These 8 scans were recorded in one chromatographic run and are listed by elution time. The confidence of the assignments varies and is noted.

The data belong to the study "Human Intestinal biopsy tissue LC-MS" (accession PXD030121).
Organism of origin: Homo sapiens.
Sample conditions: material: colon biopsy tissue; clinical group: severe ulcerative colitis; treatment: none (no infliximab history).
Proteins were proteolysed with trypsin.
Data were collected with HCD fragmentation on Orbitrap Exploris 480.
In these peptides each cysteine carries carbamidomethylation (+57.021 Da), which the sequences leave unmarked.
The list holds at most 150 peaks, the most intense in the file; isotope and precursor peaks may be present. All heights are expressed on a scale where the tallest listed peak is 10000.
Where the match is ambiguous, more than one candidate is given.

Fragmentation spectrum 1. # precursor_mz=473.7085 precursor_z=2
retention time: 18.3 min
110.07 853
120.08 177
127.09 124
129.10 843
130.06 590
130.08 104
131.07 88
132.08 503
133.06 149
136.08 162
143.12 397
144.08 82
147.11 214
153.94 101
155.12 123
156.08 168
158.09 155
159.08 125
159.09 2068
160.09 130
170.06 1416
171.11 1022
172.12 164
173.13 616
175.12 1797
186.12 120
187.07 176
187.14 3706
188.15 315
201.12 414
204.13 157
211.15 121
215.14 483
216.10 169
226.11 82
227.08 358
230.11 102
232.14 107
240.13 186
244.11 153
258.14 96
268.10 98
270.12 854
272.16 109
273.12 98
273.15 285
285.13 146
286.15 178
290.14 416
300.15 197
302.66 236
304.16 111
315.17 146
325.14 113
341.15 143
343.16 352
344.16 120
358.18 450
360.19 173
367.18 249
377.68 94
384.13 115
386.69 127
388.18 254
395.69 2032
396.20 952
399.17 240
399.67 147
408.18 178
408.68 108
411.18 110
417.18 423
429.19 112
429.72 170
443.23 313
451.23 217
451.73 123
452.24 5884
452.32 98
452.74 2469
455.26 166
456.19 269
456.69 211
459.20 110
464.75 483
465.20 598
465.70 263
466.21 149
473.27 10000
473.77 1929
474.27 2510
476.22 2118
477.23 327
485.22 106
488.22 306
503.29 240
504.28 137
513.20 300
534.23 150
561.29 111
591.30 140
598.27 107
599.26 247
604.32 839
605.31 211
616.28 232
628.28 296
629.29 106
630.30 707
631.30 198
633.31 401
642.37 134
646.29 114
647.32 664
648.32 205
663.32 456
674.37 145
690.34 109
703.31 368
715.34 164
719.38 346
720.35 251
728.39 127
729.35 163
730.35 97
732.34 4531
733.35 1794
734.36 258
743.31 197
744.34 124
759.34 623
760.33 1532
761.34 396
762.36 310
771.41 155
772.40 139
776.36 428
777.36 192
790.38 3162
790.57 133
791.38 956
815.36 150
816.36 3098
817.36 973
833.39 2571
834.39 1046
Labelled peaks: y1 +N at 133.06 | y2 +H at 270.12 | y3 +F at 417.18 | y4 +A at 488.22 | y5 +Q at 616.28 | y6 +S at 703.31 | y7 +G at 760.33 | b2 +WG at 244.11 | b4 +SQ at 459.20 | y5-NH3 at 599.26 | y7-NH3 at 743.31 | b5-NH3 at 513.20 | b7-NH3 2+ at 399.17 | immonium H at 110.07 | immonium F at 120.08 | immonium W at 159.09 | immonium W M+1 at 160.09 | b7-NH3 2+ M+1 at 399.67 | y7 M+1 at 761.34
Plausible peptides: {"WGSQAFHN": 0.98}
Chemical formula: C43H55N13O12 | Protein: Cytoplasmic aconitate hydratase (ACO1, P21399)

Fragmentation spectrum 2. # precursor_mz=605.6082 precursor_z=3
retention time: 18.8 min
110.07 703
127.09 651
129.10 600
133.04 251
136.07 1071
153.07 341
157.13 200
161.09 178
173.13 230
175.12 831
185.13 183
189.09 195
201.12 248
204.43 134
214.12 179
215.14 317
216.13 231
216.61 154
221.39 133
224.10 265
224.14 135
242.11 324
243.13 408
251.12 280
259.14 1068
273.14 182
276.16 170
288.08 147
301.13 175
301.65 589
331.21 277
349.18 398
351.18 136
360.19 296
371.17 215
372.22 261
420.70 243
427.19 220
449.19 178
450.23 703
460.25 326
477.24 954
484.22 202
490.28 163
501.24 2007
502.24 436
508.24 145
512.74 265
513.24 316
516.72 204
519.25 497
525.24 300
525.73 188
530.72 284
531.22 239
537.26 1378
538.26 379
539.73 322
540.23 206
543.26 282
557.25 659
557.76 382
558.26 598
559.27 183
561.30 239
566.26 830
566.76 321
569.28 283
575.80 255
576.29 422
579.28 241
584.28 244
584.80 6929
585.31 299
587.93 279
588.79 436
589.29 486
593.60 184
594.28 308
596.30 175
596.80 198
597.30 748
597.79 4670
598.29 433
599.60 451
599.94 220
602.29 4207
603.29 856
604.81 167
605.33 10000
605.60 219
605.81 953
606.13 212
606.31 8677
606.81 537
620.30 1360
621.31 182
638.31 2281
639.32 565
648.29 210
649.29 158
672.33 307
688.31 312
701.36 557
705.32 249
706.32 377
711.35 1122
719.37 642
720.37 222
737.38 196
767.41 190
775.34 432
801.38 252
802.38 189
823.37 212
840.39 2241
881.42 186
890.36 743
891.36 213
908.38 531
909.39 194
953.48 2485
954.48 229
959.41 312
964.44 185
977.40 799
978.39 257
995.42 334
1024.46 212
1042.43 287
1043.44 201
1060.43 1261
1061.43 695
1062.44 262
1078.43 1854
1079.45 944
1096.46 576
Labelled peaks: none made
Plausible peptides: not identified

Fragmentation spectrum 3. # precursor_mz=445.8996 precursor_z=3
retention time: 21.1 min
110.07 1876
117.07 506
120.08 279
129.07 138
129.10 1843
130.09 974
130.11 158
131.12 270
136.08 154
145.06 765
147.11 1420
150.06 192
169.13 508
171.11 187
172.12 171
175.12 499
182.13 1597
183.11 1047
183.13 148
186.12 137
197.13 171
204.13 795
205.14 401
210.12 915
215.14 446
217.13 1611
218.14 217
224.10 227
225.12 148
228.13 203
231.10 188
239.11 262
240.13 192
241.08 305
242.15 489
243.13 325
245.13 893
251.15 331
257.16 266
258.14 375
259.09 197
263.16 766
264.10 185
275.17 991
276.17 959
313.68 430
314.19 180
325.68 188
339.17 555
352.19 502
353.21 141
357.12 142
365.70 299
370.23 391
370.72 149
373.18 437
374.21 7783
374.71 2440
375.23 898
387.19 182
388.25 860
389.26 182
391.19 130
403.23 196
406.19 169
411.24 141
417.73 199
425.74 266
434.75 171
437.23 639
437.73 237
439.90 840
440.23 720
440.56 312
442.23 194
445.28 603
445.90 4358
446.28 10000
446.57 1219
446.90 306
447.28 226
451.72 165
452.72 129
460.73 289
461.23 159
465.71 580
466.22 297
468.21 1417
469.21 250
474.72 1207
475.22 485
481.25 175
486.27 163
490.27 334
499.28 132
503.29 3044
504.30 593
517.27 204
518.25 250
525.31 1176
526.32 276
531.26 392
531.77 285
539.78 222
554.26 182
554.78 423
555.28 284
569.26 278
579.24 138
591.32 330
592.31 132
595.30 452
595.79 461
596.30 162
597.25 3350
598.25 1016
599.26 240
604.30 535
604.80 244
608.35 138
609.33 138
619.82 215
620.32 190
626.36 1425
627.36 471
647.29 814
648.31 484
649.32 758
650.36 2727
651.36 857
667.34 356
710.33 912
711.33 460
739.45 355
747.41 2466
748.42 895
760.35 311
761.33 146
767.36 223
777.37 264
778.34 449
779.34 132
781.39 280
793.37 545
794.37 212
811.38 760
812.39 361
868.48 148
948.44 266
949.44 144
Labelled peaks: y1 +K at 147.11 | y2 +Q at 275.17 | y3 +L at 388.25 | y4 +H at 525.31 | y4 2+ at 263.16 | y5 +T at 626.36 | y5 2+ at 313.68 | y6 +L at 739.45 | y6 2+ at 370.23 | y7 +E at 868.48 | y7 2+ at 434.75 | y8 2+ +E(-18.01) at 490.27 | y9 2+ +E at 554.78 | b2 +QV at 228.13 | b4 +EE(-18.01) at 468.21 | b5 +E at 597.25 | b6 +L at 710.33 | b7 +T at 811.38 | b8 +H at 948.44 | b8 2+ at 474.72 | b9 2+ +L at 531.26 | b10 2+ +Q at 595.30 | y1-H2O at 129.10 | y1-NH3 at 130.09 | y2-H2O at 257.16 | y2-NH3 at 258.14 | y5-H2O at 608.35 | y5-NH3 at 609.33 | y7-H2O 2+ at 425.74 | y8-H2O 2+ at 481.25 | b2-H2O at 210.12 | b3-H2O at 339.17 | b5-H2O at 579.24 | b7-H2O at 793.37 | b8-H2O 2+ at 465.71 | a5 at 569.26 | prec-H2O 3+ at 439.90 | prec 3+ at 445.90 | internal-LTH at 352.19 | immonium H at 110.07 | y1-H2O M+1 at 130.11 | y5 2+ M+1 at 314.19 | y3 M+1 at 389.26 | prec-H2O 3+ M+1 at 440.23 | prec-H2O 3+ M+2 at 440.56 | b8-H2O 2+ M+1 at 466.22 | b4 M+1 at 469.21 | b8 2+ M+1 at 475.22 | y4 M+1 at 526.32 | b9 2+ M+1 at 531.77 | y9 2+ M+1 at 555.28 | b10 2+ M+1 at 595.79 | b10 2+ M+2 at 596.30 | b5 M+1 at 598.25 | b5 M+2 at 599.26 | y5 M+1 at 627.36 | b6 M+1 at 711.33 | b7-H2O M+1 at 794.37 | b7 M+1 at 812.39 | b8 M+1 at 949.44
Plausible peptides: {"QVEE(-18.01)ELTHLQK": 0.50, "QVEEE(-18.01)LTHLQK": 0.20, "QVE(-18.01)EELTHLQK": 0.15}
Too few site-determining ions to place the modification firmly.
Protein: Isoform 2 of Tropomyosin alpha-4 chain (TPM4, P67936-2)

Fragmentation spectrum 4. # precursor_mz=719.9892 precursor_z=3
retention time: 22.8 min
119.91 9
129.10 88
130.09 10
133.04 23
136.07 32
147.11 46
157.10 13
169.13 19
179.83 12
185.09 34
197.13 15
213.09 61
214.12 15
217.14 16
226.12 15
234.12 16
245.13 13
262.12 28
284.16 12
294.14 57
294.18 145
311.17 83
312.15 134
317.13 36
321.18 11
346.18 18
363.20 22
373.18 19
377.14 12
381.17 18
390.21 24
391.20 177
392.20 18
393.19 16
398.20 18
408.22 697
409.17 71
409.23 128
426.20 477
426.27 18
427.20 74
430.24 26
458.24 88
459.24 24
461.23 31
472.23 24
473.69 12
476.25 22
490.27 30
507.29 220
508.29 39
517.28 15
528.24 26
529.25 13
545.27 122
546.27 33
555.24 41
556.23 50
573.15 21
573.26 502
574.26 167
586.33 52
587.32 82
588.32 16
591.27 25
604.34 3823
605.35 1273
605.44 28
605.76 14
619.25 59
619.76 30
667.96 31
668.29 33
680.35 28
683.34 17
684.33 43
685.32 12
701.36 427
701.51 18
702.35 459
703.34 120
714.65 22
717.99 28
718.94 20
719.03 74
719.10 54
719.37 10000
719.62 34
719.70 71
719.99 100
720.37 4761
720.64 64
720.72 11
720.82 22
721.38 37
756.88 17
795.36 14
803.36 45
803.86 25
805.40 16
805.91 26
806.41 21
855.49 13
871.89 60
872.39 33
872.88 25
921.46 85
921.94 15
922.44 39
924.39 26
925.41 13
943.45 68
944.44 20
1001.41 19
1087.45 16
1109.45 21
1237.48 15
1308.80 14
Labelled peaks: y1 +K at 147.11 | y3 +SS at 321.18 | y6 +PVY at 680.35 | y9 +PGS at 921.46 | y9 2+ at 461.23 | y15 2+ at 803.36 | y16 2+ +H at 871.89 | y18 3+ +CV at 667.96 | b2 +GV at 157.10 | b3 +C at 317.13 | b9 2+ at 473.69 | b10 +Y at 1109.45 | b11 2+ +Q at 619.25 | y1-NH3 at 130.09 | a2 at 129.10 | immonium C(cam) at 133.04 | immonium Y at 136.07 | b11 2+ M+1 at 619.76 | y18 3+ M+1 at 668.29 | y15 2+ M+1 at 803.86 | y16 2+ M+1 at 872.39
Plausible peptides: {"GVCVHGNAEYQPGSPVYSSK with a sodium ion in place of a proton (+21.982 Da) (unlocalised)": 0.40, "another sequence or form": 0.60}

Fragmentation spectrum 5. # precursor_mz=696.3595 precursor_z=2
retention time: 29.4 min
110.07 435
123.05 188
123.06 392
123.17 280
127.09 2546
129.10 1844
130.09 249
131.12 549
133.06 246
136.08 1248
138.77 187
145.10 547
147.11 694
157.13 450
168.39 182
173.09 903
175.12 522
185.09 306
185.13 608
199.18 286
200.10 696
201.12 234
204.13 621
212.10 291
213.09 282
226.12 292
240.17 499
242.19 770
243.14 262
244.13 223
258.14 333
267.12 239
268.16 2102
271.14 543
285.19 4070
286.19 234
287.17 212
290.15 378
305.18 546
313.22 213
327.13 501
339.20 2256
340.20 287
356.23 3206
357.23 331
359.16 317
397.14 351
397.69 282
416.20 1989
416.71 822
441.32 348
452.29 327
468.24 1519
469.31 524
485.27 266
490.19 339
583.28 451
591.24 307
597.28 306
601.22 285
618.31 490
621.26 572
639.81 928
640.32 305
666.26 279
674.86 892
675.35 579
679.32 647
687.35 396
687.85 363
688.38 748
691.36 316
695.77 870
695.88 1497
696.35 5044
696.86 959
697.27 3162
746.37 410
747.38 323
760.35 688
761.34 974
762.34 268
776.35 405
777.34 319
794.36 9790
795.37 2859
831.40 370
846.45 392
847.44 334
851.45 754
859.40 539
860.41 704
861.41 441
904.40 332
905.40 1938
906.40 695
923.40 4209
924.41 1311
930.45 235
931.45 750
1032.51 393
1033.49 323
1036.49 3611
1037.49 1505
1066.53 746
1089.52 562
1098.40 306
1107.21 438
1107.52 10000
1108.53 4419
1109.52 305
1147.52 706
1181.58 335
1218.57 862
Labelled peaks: y1 +K at 147.11 | y2 +G at 204.13 | y3 +T at 305.18 | y4 +Y at 468.24 | y5 +D at 583.28 | y7 +PN at 794.36 | y7 2+ at 397.69 | y8 +E at 923.40 | y9 +I at 1036.49 | y10 +A at 1107.52 | y11 2+ +K(+43.01) at 639.81 | b2 +LK(+43.01) at 285.19 | b3 +A at 356.23 | b4 +I at 469.31 | y1-H2O at 129.10 | y1-NH3 at 130.09 | y3-H2O at 287.17 | y7-H2O at 776.35 | y7-NH3 at 777.34 | y8-H2O at 905.40 | y10-H2O at 1089.52 | b2-NH3 at 268.16 | b3-NH3 at 339.20 | b4-NH3 at 452.29 | a4 at 441.32 | prec-H2O 2+ at 687.35 | internal-AI-CO at 157.13 | internal-AI at 185.13 | internal-PN at 212.10 | internal-PND at 327.13 | internal-PNDYT at 591.24 | immonium Y at 136.08 | b2 M+1 at 286.19 | b3-NH3 M+1 at 340.20 | b3 M+1 at 357.23 | y11 2+ M+1 at 640.32 | prec-H2O 2+ M+1 at 687.85 | y7 M+1 at 795.37 | y8-H2O M+1 at 906.40 | y8 M+1 at 924.41 | y9 M+1 at 1037.49 | y10 M+1 at 1108.53 | y10 M+2 at 1109.52
Plausible peptides: {"LK(+43.01)AIEPNDYTGK": 0.90}
Chemical formula: C61H98N16O21 | Protein: Gamma-glutamylcyclotransferase (GGCT, O75223)

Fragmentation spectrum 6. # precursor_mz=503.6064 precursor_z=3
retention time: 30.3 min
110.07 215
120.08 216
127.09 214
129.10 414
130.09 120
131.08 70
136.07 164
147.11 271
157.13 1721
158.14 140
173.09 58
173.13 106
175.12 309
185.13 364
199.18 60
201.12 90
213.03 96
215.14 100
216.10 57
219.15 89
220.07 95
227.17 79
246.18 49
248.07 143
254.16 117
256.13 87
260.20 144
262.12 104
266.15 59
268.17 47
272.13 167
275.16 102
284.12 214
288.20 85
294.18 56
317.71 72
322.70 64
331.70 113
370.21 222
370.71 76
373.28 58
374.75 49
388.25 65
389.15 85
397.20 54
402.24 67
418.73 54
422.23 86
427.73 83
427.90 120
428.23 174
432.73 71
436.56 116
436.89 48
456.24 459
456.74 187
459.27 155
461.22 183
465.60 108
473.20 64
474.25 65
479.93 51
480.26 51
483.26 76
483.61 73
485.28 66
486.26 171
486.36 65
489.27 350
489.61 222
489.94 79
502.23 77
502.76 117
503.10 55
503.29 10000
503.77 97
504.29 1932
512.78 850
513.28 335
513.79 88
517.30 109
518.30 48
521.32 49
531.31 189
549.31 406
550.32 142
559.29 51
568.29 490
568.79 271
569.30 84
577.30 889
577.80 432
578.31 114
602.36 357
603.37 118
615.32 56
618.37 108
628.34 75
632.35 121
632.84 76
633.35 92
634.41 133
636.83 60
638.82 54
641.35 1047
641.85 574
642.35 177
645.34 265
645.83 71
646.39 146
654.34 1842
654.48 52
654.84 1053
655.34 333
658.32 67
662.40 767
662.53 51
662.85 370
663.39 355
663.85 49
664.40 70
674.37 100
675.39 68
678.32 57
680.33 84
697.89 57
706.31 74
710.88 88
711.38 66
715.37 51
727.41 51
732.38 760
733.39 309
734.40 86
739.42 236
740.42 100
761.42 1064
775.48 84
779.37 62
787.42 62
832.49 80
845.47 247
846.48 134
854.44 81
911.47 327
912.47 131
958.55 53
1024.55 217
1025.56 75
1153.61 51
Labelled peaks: y1 +R at 175.12 | y2 +L at 288.20 | y3 +N at 402.24 | y5 +VT at 602.36 | y6 +H at 739.42 | y6 2+ at 370.21 | y7 +D at 854.44 | y7 2+ at 427.73 | y8 +G at 911.47 | y8 2+ at 456.24 | y9 +L at 1024.55 | y9 2+ at 512.78 | y10 2+ +E at 577.30 | y11 2+ +K(+43.01) at 662.85 | y12 3+ +I at 479.93 | b2 +AI at 185.13 | y4-H2O at 485.28 | y4-NH3 at 486.26 | y10-H2O 2+ at 568.29 | y11-NH3 2+ at 654.34 | y12-NH3 2+ at 710.88 | a2 at 157.13 | internal-VT-CO at 173.13 | internal-VT at 201.12 | internal-TN at 216.10 | immonium H at 110.07 | a2 M+1 at 158.14 | y6 2+ M+1 at 370.71 | y8 2+ M+1 at 456.74 | y12 3+ M+1 at 480.26 | y9 2+ M+1 at 513.28 | y10-H2O 2+ M+1 at 568.79 | y10-H2O 2+ M+2 at 569.30 | y10 2+ M+1 at 577.80 | y10 2+ M+2 at 578.31 | y5 M+1 at 603.37 | y11-NH3 2+ M+1 at 654.84 | y11-NH3 2+ M+2 at 655.34 | y12-NH3 2+ M+1 at 711.38 | y6 M+1 at 740.42 | y8 M+1 at 912.47
Plausible peptides: {"AIK(+43.01)ELGDHVTNLR": 0.90}
Chemical formula: C64H109N21O21 | Protein: Ferritin heavy chain (FTH1, P02794)

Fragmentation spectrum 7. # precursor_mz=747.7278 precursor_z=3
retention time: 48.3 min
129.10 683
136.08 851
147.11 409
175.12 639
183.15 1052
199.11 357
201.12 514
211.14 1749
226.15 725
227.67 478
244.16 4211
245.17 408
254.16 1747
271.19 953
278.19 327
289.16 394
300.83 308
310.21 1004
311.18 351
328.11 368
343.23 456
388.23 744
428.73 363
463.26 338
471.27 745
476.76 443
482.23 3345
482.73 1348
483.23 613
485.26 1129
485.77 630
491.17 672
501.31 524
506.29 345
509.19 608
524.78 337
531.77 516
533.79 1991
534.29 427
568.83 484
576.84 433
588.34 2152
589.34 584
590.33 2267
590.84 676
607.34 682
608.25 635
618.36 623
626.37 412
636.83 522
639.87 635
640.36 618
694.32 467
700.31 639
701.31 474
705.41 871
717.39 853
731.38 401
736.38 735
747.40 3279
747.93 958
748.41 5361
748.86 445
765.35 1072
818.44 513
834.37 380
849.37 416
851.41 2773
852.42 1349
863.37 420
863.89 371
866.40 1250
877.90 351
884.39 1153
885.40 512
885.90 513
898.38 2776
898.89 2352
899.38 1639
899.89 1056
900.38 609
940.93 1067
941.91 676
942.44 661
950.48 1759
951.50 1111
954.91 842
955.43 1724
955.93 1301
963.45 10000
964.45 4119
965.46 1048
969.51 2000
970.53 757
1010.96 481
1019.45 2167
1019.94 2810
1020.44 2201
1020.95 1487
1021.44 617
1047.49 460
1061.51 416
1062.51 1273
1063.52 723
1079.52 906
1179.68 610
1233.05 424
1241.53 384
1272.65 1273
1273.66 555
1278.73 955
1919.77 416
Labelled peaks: y1 +R at 175.12 | y5 at 694.32 | y6 +A at 765.35 | y7 +T at 866.40 | y8 +P at 963.45 | y8 2+ at 482.23 | y9 +V at 1062.51 | y9 2+ at 531.77 | y11 +PI at 1272.65 | y11 2+ at 636.83 | b8 2+ at 428.73 | b9 +I at 969.51 | b9 2+ at 485.26 | b10 2+ +P at 533.79 | b11 +I at 1179.68 | b11 2+ at 590.33 | b12 +V at 1278.73 | b12 2+ at 639.87 | y7-NH3 at 849.37 | b9-H2O at 951.50 | b9-NH3 2+ at 476.76 | b10-H2O 2+ at 524.78 | internal-PIV at 310.21 | y8 2+ M+1 at 482.73 | y8 2+ M+2 at 483.23 | b9 2+ M+1 at 485.77 | b10 2+ M+1 at 534.29 | b11 2+ M+1 at 590.84 | y8 M+1 at 964.45 | y8 M+2 at 965.46 | y9 M+1 at 1063.52 | y11 M+1 at 1273.66
Plausible peptides: {"KFGK(+43.01)HGGTIPIVPTAEFQDR": 0.30, "K(+43.01)FGKHGGTIPIVPTAEFQDR": 0.05, "another sequence or form": 0.65}
Too few site-determining ions to place the modification firmly.

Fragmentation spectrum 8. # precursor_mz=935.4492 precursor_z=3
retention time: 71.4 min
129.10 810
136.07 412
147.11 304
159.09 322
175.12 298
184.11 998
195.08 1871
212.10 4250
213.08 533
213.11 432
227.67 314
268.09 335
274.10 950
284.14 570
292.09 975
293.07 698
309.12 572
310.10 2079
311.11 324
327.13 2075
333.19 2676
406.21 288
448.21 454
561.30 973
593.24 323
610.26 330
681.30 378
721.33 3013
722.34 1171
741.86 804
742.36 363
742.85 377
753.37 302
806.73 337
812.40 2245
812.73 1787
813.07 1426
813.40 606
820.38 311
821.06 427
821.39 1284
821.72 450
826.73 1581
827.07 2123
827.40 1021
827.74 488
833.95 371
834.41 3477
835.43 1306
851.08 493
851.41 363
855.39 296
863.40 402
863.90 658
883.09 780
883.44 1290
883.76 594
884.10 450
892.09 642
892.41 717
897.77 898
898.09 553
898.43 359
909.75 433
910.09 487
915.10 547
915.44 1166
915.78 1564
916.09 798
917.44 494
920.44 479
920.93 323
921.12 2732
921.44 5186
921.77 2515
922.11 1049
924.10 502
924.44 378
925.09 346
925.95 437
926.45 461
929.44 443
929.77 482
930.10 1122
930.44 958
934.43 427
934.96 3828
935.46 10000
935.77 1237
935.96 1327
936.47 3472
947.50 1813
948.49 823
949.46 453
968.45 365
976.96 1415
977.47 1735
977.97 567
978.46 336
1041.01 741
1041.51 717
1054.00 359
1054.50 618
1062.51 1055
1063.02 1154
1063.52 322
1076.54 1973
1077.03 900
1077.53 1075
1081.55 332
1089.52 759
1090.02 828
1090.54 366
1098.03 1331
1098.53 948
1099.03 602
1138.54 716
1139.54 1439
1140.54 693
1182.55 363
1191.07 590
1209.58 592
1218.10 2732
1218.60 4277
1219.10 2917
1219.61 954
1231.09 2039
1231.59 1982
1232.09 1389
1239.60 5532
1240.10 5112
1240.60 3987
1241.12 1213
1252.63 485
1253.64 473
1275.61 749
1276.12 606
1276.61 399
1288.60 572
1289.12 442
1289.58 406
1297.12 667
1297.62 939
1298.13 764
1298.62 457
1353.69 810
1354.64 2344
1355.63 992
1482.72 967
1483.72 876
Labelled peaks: y1 +R at 175.12 | y3 +GT at 333.19 | y4 +D at 448.21 | y5 +L at 561.30 | y6 +C at 721.33 | y7 +L at 834.41 | y8 +L at 947.50 | y9 +E at 1076.54 | y10 +Y at 1239.60 | y11 +D at 1354.64 | y12 +K at 1482.72 | y12 2+ at 741.86 | y14 2+ +NE at 863.40 | y16 2+ +NL at 976.96 | y17 2+ +K(+43.01) at 1062.51 | y18 2+ +A at 1098.03 | y19 2+ +W at 1191.07 | y20 3+ +P at 826.73 | y21 2+ +D at 1297.12 | b2 +NP at 212.10 | b3 +D at 327.13 | b5 +PW at 610.26 | b6 +A at 681.30 | b15 2+ at 929.44 | y16-NH3 2+ at 968.45 | y17-NH3 2+ at 1054.00 | y18-NH3 2+ at 1089.52 | y19-NH3 2+ at 1182.55 | y20-NH3 2+ at 1231.09 | y21-NH3 2+ at 1288.60 | b2-NH3 at 195.08 | b3-H2O at 309.12 | b3-NH3 at 310.10 | b5-NH3 at 593.24 | a2 at 184.11 | internal-PD at 213.08 | internal-DGT at 274.10 | internal-PW at 284.14 | immonium Y at 136.07 | immonium W at 159.09 | b2 M+1 at 213.11 | b3-NH3 M+1 at 311.11 | y12 2+ M+1 at 742.36 | y20 3+ M+1 at 827.07 | y20 3+ M+2 at 827.40 | y20 3+ M+3 at 827.74 | y14 2+ M+1 at 863.90 | y16 2+ M+1 at 977.47 | y16 2+ M+2 at 977.97 | y16 2+ M+3 at 978.46 | y17-NH3 2+ M+1 at 1054.50 | y18-NH3 2+ M+1 at 1090.02 | y18 2+ M+1 at 1098.53 | y18 2+ M+2 at 1099.03 | y20-NH3 2+ M+1 at 1231.59 | y20-NH3 2+ M+2 at 1232.09 | y10 M+1 at 1240.60 | y21 2+ M+1 at 1297.62 | y21 2+ M+2 at 1298.13 | y21 2+ M+3 at 1298.62 | y12 M+1 at 1483.72
Plausible peptides: {"NPDPWAK(+43.01)NLNEKDYELLCLDGTR": 0.90}
Chemical formula: C121H186N34O41S | Protein: Serotransferrin (TF, P02787)